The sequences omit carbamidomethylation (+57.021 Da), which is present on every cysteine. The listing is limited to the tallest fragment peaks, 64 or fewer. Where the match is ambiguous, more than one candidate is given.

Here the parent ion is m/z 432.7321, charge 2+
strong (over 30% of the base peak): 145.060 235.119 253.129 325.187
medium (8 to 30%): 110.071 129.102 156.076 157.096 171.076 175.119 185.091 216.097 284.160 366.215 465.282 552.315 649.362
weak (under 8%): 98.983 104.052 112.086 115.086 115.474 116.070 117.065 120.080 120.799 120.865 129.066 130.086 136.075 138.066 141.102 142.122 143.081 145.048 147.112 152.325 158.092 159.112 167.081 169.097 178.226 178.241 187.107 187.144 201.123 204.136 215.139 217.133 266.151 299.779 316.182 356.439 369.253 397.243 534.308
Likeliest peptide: SGAPSVLPH, 99%
Elemental formula: C38H61N11O12; Backbone bonds with an ion: 7 of 8; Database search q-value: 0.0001; Source protein: Calcium/calmodulin-dependent protein kinase type II subunit alpha (Camk2a, P11798); Location: 470-478; Order not fixed by the main ion series: S1-G2
What each peak is: 110.071: imm(H); 117.065: a2; 129.066: internal-GA; 138.066: y1-H2O; 141.102: internal-AP-CO; 145.060: b2; 156.076: y1; 157.096: internal-PS-CO; 159.112: internal-SV-CO; 167.081: internal-PS-H2O; 169.097: internal-AP; 185.091: internal-PS; 187.107: internal-SV; 216.097: b3; 235.119: y2-H2O; 253.129: y2; 266.151: internal-PSV-H2O; 284.160: internal-PSV; 316.182: y6-H2O²⁺; 325.187: y6²⁺; 366.215: y3; 397.243: internal-PSVL; 465.282: y4; 534.308: y5-H2O; 552.315: y5; 649.362: y6

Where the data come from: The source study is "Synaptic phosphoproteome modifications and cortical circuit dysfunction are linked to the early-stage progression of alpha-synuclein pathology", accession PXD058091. Source organism: Mus musculus. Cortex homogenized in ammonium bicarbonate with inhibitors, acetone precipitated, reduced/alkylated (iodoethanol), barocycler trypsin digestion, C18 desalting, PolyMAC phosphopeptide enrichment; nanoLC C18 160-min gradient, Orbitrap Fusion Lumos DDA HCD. Conditions of this sample: strain: C57; material: sensorimotor cortex homogenate; treatment: alpha-synuclein preformed fibrils; time: 3 months post-injection; extract: phosphopeptide enrichment (PolyMAC). Protease used: trypsin. MS2 spectra: HCD, acquired on Orbitrap Fusion Lumos.